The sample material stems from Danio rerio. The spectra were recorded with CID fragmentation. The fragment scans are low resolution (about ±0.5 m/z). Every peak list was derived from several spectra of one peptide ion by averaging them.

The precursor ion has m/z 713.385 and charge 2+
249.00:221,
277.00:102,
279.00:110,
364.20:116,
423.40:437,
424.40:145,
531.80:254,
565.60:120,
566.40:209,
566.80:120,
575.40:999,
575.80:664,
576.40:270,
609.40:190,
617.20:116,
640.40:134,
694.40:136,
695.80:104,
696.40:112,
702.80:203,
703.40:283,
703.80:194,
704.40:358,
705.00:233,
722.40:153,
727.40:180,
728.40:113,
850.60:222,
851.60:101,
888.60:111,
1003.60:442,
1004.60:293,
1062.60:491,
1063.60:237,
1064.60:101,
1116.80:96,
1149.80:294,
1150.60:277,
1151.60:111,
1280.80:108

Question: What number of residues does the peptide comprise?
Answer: 12 residues.

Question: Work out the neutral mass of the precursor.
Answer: Taking the proton mass 1.00728 off the m/z and then multiplying by 2 gives 1424.755 Da.

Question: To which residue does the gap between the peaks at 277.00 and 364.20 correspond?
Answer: The spacing comes out at 87.20. That corresponds to serine (S), residue mass 87.03.

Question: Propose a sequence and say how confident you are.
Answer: {"YISPDKLADLYK": "99%"}

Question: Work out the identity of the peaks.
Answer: 423.40: y3, 609.40: y5, 722.40: y6, 850.60: y7, 1062.60: y9, 531.80: y9++, 1149.80: y10, 575.40: y10++, 277.00: b2, 364.20: b3, 888.60: b8, 1003.60: b9, 1116.80: b10, 640.40: b11++, 424.40: y3 13C, 851.60: y7 13C, 1004.60: b9 13C, 1063.60: y9 13C

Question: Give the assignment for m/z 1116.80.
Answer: m/z 1116.80 is due to b10, that is, the first 10 residues (YISPDKLADL), charge 1+.